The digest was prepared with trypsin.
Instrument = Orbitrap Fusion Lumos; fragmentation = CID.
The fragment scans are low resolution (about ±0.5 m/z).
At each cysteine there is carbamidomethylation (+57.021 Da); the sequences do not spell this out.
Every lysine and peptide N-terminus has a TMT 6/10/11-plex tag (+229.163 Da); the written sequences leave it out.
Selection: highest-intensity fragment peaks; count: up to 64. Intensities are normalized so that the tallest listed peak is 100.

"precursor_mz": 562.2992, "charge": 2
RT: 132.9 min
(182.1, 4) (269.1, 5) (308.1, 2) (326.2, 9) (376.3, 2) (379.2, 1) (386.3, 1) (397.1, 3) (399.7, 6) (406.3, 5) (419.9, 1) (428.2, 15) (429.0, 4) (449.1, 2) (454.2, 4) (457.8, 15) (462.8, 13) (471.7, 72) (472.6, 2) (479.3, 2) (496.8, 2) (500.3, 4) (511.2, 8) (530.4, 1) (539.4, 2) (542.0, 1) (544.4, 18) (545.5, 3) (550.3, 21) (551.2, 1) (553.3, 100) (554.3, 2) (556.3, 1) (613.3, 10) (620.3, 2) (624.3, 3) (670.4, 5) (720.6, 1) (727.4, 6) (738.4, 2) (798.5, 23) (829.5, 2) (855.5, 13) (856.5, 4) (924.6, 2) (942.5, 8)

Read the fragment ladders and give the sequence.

A neutral mass of 1122.584 Da follows from the precursor at m/z 562.2992 with charge 2+.

Series: y; read from: C-terminus; start: water plus a proton (19.018):
y1 182.1: +163.1 = Y
y2 269.1: +87.0 = S
y3 326.2: +57.1 = G
y4 397.1: +70.9 = A
y5 454.2: +57.1 = G
y6 511.2: +57.0 = G
y7 624.3: +113.1 = L/I
Beyond the last y ion, up to the whole peptide (MH+): 499.3 = possibly N + R, after taking off the terminal +229.16 (order not shown)

Reading the b ions from the N-terminus, with a proton (1.007) as the start:
b 386.3: +385.3 = possibly R, or G + V, after taking off the terminal +229.16 (order not shown)
b 500.3: +114.0 = N
b 613.3: +113.0 = L/I
b 670.4: +57.1 = G
b 727.4: +57.0 = G
b 798.5: +71.1 = A
b 855.5: +57.0 = G
b 942.5: +87.0 = S
Taking water and the last b ion from MH+ leaves 163.1 = Y

So far the sequence reads [gap 385.3]NLGGAGSY, with masses in place of the unread parts. Mass does not tell L from I, so L stands for either.

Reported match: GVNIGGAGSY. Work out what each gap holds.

385.3: (tmt)-GV, 385.253 by calculation
The whole peptide comes to 1122.587 Da, against 1122.584 measured.

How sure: 0.99
Peak identities:
182.1	y_1
269.1	y_2
326.2	y_3
397.1	y_4
454.2	y_5
511.2	y_6
624.3	y_7
386.3	b_2
500.3	b_3
613.3	b_4
670.4	b_5
727.4	b_6
798.5	b_7
855.5	b_8
942.5	b_9
308.1	y_3-H2O
553.3	precursor-H2O++
856.5	b_8 iso1